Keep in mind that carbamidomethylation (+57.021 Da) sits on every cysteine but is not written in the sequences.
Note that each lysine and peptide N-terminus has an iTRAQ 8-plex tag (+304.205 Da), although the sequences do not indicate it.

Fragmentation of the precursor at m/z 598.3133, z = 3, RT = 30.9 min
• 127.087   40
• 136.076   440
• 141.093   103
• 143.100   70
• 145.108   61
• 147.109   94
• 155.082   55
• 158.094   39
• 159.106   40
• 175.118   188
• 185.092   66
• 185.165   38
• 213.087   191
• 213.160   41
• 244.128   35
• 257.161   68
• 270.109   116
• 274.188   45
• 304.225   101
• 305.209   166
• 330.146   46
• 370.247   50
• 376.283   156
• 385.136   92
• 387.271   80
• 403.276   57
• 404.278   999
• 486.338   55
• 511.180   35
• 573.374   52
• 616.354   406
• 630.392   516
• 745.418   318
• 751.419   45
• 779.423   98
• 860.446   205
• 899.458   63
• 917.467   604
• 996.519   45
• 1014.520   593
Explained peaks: 175.118 = y1 +R; 274.188 = y2 +V; 387.271 = y3 +L; 486.338 = y4 +V; 573.374 = y5 +S; 630.392 = y6 +G; 745.418 = y7 +D; 860.446 = y8 +D; 917.467 = y9 +G; 1014.520 = y10 +P; 404.278 = b1 +V; 616.354 = b3 +PD; 779.423 = b4 +Y; 158.094 = y1-NH3; 257.161 = y2-NH3; 370.247 = y3-NH3; 899.458 = y9-H2O; 376.283 = a1; 127.087 = int(PG-CO); 155.082 = int(PG); 185.092 = int(PD-CO); 185.165 = int(VL-CO); 213.087 = int(PD); 213.160 = int(VL); 244.128 = int(GSV); 270.109 = int(PGD); 385.136 = int(PGDD); 136.076 = immonium Y; 305.209 = tag ion
Call: VPDYPGDDGSVLVR (99%)
Modifications: only the fixed ones
Elemental formula: C72[13C]7H125N20[15N]O26
Monoisotopic mass: 1791.9310 Da
Explained intensity: 89%
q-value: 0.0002
Protein match: Prostaglandin G/H synthase 1 (Ptgs1, P22437)
Residues whose order the peaks leave open: P2-D3

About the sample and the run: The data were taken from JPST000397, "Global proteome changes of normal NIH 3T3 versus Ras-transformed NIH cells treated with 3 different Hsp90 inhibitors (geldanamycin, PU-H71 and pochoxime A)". Source organism: Mus musculus. For digestion, trypsin was used. Which instrument? TripleTOF 5600.